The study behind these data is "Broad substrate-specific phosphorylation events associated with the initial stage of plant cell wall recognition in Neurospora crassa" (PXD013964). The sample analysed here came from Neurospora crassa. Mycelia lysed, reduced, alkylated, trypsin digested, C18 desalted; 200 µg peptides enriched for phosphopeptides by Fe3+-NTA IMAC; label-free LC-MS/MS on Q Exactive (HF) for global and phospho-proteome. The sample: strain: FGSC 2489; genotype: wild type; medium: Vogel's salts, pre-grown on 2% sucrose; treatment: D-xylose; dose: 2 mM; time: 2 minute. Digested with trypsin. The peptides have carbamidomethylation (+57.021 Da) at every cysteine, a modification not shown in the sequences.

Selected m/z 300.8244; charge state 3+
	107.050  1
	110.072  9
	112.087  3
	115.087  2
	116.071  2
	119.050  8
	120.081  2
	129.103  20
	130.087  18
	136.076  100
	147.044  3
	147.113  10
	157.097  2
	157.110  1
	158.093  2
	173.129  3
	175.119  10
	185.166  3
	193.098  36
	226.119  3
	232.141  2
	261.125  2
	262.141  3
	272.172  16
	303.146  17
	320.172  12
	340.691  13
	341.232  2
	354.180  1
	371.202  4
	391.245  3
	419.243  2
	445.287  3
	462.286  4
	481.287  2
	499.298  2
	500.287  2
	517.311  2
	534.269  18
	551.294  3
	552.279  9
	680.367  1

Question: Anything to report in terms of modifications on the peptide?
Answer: No.

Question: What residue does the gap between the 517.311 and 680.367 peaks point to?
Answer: Here the gap is 163.056, a match for tyrosine (Y) with its residue mass of 163.063.

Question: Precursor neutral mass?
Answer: 899.451 Da [(m/z − 1.00728) × 3].

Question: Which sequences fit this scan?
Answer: GYYRVDK
Confidence in the match: 0.99

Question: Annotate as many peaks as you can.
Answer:
- 112.087: R-NH3 immonium
- 129.103: y1-H2O
- 130.087: y1-NH3
- 136.076: Y immonium
- 147.113: y1
- 193.098: a2
- 262.141: y2
- 320.172: int(YR)
- 340.691: y5++
- 371.202: int(RVD)
- 419.243: int(YRV)
- 499.298: y4-H2O
- 500.287: y4-NH3
- 517.311: y4
- 534.269: int(YRVD)
- 680.367: y5

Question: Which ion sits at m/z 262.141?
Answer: m/z 262.141 is due to y2, that is, the last 2 residues (DK), charge 1+.

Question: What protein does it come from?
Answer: glutamate--tRNA ligase (NCU08894, Q1K698), residues 604 to 610.

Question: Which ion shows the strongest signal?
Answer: m/z 136.076, ion Y immonium, the immonium ion of tyrosine.

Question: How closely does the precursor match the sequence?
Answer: By calculation the m/z is 300.8240, which means an error of +1.4 ppm.